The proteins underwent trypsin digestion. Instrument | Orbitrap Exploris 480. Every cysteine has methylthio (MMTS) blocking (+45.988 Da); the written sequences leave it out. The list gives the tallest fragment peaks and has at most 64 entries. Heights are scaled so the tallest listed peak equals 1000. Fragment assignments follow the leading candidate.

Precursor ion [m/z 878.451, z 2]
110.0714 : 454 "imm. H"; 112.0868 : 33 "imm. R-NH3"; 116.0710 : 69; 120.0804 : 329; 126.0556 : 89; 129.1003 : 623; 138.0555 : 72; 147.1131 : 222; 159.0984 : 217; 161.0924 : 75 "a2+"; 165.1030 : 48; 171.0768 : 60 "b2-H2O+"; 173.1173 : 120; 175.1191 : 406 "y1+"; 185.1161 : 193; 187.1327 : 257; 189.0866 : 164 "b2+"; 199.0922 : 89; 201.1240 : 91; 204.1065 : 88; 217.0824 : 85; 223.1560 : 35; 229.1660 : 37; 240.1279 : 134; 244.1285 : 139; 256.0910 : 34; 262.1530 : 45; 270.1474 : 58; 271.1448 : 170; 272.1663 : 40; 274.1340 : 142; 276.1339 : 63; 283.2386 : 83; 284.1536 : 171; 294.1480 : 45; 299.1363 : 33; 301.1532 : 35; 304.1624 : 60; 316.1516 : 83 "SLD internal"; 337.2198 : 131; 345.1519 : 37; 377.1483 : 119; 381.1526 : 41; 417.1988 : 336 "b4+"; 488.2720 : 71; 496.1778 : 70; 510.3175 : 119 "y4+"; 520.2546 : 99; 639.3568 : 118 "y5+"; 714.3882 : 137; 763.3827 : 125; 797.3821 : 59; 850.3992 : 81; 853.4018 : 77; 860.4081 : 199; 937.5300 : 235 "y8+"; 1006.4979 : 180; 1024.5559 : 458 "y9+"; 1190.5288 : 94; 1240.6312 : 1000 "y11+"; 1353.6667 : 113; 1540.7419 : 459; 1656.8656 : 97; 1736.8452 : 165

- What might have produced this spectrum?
  1. TSLDVSESGQLEHVVR: 99%

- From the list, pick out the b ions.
  b2 and b4.

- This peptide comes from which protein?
  6-phosphofructokinase (EOD39_10301, A0A662YVC4, Acipenser ruthenus), residues 795 to 810; the same sequence is also encoded elsewhere (other genes: 2).

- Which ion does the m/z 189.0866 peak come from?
  m/z 189.0866 = b2+; the first 2 residues (TS), charge 1+.

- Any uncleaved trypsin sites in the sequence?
  Zero.